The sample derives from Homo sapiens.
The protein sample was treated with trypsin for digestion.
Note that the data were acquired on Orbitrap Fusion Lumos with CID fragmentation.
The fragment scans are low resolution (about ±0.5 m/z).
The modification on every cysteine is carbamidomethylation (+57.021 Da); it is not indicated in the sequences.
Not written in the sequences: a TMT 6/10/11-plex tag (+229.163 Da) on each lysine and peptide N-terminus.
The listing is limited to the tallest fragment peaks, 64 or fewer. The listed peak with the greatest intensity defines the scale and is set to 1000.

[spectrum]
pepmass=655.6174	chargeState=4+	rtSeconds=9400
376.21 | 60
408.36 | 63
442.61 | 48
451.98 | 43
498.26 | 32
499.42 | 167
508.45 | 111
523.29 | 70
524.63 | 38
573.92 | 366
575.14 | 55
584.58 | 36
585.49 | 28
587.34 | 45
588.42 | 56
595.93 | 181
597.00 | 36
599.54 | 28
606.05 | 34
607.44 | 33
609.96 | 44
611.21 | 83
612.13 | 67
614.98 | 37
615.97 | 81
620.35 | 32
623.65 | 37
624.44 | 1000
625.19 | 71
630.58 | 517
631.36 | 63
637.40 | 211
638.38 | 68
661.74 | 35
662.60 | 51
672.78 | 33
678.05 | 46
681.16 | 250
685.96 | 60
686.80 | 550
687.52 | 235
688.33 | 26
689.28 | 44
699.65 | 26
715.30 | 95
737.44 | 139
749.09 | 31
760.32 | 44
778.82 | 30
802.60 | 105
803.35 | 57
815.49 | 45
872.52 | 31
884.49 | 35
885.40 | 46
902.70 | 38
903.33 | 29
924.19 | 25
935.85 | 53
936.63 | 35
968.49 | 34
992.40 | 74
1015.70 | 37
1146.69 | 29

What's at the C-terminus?
That is lysine (K).

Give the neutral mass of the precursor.
2618.440 Da = 4 × (m/z − 1.00728).

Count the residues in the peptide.
A total of 20 residues.

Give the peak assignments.
376.21 = y1 | 523.29 = y2 | 637.40 = y3 | 595.93 = y8++ | 624.44 = y9++ | 681.16 = y10++ | 737.44 = y11++ | 815.49 = b6 | 508.45 = b8++ | 1146.69 = b9 | 573.92 = b9++ | 630.58 = b10++ | 686.80 = b11++ | 715.30 = b12++ | 498.26 = b3-H2O | 499.42 = b3-NH3 or b8-H2O++ | 638.38 = y3 iso1

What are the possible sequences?
ATNEGLSLMLIGPEDVINFK [0.99]

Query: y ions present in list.
y1, y2, y3, y8, y9, y10 and y11.

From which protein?
ATP-dependent RNA helicase DDX24 (DDX24, Q9GZR7), residues 681 to 700.